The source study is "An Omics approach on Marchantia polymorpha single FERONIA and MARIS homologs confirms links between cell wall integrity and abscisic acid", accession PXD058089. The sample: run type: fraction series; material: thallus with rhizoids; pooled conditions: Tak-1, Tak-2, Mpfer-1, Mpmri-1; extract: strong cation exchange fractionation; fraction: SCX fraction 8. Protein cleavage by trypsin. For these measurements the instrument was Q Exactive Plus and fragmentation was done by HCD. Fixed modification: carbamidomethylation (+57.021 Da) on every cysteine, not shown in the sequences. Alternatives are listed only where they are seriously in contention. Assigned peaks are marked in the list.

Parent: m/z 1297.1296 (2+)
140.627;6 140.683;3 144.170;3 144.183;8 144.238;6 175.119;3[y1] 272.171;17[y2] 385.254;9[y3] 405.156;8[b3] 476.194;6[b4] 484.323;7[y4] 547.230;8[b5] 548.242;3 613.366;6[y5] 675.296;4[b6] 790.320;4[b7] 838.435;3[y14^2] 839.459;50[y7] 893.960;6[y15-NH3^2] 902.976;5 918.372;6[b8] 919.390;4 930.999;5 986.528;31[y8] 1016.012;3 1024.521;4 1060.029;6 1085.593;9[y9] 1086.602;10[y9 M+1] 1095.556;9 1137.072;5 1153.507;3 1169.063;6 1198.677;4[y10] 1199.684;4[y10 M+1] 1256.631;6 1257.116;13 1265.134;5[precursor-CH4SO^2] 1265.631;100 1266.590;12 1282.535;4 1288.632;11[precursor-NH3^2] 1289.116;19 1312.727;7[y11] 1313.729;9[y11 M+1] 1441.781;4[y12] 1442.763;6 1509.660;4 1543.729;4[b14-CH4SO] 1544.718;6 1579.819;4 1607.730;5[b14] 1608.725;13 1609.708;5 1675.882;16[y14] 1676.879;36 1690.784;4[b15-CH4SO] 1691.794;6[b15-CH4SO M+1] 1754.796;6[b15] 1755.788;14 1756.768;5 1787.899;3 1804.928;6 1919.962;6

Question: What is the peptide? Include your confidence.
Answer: AWM(ox)AAQDQPHENLVFPEEVLPR
Reliability: secure, 99%

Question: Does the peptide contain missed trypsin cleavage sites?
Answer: No missed sites.

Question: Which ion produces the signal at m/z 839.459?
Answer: For m/z 839.459, the assignment is y7: the last 7 residues (PEEVLPR), charge 1+.

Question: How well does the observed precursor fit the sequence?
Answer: Calculated m/z 1297.1288 implies an error of +0.6 ppm.

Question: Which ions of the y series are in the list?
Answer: y1, y2, y3, y4, y5, y7, y8, y9, y10, y11, y12 and y14.